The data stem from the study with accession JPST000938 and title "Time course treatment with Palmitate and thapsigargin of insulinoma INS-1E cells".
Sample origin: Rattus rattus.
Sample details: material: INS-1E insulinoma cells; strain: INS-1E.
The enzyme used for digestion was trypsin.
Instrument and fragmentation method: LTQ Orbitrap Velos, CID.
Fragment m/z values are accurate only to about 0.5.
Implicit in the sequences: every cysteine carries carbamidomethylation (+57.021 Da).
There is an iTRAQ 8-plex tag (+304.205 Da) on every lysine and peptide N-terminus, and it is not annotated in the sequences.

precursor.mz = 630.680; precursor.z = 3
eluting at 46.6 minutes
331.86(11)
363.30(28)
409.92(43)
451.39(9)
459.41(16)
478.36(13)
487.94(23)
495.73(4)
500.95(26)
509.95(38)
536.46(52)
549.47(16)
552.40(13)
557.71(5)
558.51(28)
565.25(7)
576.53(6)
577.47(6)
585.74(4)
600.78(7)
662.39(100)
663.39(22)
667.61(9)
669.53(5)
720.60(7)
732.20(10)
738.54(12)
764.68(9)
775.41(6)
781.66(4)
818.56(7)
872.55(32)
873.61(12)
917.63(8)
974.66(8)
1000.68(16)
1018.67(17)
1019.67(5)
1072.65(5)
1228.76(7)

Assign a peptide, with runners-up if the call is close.
RIEDVTPIPSDSTR
Conf.: firm
Other possibilities: nothing close

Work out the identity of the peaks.
* 331.86 = y6²⁺
* 363.30 = y3
* 409.92 = b4²⁺
* 459.41 = b5²⁺
* 478.36 = y4
* 509.95 = b6²⁺
* 549.47 = b7-H2O²⁺
* 558.51 = b7²⁺
* 565.25 = y5
* 662.39 = y6
* 764.68 = b11²⁺
* 775.41 = y7
* 818.56 = b4
* 872.55 = y8
* 873.61 = y8 13C
* 917.63 = b5
* 1000.68 = b6-H2O
* 1018.67 = b6
* 1019.67 = b6 13C
* 1072.65 = y10
* 1228.76 = b8

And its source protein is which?
Small ribosomal subunit protein uS11 (Rps14, P13471, Rattus norvegicus), residues 128 to 141.

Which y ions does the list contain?
y3, y4, y5, y6, y7, y8 and y10.